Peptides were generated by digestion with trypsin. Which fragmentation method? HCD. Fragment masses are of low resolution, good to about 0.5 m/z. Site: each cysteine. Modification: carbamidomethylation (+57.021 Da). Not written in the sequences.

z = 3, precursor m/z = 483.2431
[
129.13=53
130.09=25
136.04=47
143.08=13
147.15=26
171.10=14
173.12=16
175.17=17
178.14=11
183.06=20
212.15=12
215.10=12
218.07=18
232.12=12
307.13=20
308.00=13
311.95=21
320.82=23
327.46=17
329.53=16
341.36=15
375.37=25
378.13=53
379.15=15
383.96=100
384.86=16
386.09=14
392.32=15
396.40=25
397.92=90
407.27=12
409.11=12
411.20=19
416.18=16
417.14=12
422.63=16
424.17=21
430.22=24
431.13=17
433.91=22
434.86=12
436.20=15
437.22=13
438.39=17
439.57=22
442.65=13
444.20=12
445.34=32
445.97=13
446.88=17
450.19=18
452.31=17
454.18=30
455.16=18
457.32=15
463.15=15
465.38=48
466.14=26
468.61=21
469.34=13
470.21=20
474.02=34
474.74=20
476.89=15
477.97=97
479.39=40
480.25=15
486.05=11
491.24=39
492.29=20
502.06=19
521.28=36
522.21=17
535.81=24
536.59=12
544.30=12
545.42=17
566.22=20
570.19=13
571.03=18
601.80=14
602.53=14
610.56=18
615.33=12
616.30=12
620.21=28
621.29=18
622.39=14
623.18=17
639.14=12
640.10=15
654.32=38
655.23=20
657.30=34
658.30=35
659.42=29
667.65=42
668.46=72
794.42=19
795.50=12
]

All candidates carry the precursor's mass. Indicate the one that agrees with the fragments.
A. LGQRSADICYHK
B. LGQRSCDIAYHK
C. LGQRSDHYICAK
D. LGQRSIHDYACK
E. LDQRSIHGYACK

C. In terms of matched b and y ions, the counts are 9 for A, 10 for B, 19 for C, 12 for D and 9 for E.

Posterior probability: 99%
Peak annotations: y1-H2O (129.13); immonium Y (136.04); a2 (143.08); y1 (147.15); b2 (171.10); y2 (218.07); y3 (378.13); y3 isotope (379.15); y9 3+ (383.96); y6 2+ (396.40); b7 2+ (397.92); b8 2+ (479.39); y4 (491.24); b9 2+ (535.81); y5 (654.32); y5 isotope (655.23); b6 (657.30); y11 2+ (667.65); b7 (794.42); b7 isotope (795.50)